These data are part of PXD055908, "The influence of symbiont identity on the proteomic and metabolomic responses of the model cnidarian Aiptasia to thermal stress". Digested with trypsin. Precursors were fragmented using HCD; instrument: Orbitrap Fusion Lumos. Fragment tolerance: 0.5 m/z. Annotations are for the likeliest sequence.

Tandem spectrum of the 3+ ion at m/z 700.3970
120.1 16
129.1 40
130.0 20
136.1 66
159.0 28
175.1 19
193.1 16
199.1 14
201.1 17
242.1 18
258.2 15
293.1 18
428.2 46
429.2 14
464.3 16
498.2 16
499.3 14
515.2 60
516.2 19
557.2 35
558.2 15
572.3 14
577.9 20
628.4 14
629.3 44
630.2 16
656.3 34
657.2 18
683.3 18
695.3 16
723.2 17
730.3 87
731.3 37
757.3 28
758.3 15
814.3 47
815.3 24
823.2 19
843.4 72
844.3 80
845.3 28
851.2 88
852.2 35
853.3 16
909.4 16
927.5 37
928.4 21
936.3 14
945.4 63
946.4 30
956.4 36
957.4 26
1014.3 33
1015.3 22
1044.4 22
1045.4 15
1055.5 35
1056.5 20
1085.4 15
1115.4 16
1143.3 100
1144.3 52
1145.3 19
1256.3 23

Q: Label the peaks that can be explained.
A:
  175.1 y1
  428.2 y4
  557.2 y5
  656.3 y6
  757.3 y7
  844.3 y8
  945.4 y9
  1044.4 y10
  242.1 b2
  814.3 b8
  927.5 b9
  464.3 b9²⁺
  1055.5 b10
  628.4 b12²⁺
  683.3 b7-H2O
  909.4 b9-H2O
  572.3 a6
  577.9 b11²⁺ or y11-H2O²⁺
  429.2 y4 iso1
  558.2 y5 iso1
  657.2 y6 iso1
  758.3 y7 iso1
  815.3 b8 iso1
  845.3 y8 iso1
  946.4 y9 iso1
  1045.4 y10 iso1
  1056.5 b10 iso1

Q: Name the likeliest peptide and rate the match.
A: KIAADTTLLQVTSTVEPVGR - secure

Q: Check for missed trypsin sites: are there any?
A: 1; cleavage was missed after K1.

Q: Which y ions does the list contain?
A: y1, y4, y5, y6, y7, y8, y9 and y10.

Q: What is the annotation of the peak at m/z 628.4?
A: m/z 628.4 is due to b12²⁺, that is, the first 12 residues (KIAADTTLLQVT), charge 2+.